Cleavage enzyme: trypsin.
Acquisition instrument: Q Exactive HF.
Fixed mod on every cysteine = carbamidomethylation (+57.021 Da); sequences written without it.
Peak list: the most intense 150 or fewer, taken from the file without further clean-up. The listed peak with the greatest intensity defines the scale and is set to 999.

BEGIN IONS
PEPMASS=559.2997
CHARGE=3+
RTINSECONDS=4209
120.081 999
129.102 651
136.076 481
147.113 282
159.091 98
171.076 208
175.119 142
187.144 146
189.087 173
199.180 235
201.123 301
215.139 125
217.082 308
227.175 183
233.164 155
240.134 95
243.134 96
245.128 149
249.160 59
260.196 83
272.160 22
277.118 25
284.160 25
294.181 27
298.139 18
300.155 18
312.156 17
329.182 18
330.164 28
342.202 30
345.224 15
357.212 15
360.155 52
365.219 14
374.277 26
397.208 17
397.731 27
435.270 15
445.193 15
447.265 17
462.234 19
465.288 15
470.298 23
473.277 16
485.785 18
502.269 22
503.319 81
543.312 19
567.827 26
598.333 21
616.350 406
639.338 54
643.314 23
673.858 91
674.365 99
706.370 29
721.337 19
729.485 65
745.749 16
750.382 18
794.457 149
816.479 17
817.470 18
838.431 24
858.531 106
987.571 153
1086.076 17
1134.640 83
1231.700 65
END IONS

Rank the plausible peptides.
1. TDIDPFEEIIEKVK: high

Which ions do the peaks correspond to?
120.081: F immonium | 129.102: y1-H2O | 616.350: y10^2+ | 217.082: b2 | 147.113: y1 | 199.180: int. II-CO | 227.175: int. II | 189.087: a2 | 987.571: y8 | 245.128: int. PF | 215.139: int. EI-CO | 858.531: y7 | 674.365: y11^2+ 13C | 243.134: int. EI | 673.858: y11^2+ | 1134.640: y9 | 503.319: y4 | 1231.700: y10 | 729.485: y6 | 360.155: int. DPF | 330.164: b3 | 374.277: y3 | 567.827: y9^2+ | 277.118: int. FE | 470.298: int. IEKV | 312.156: b3-H2O | 445.193: b4 | 357.212: int. EKV

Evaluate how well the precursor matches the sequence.
Theory gives m/z 559.2978; the error is then +3.4 ppm.

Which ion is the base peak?
m/z 120.081 is due to F immonium, that is, the immonium ion of phenylalanine.

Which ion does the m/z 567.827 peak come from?
For m/z 567.827, the assignment is y9^2+: the last 9 residues (FEEIIEKVK), charge 2+.

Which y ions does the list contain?
y1, y3, y4, y6, y7, y8, y9, y10 and y11.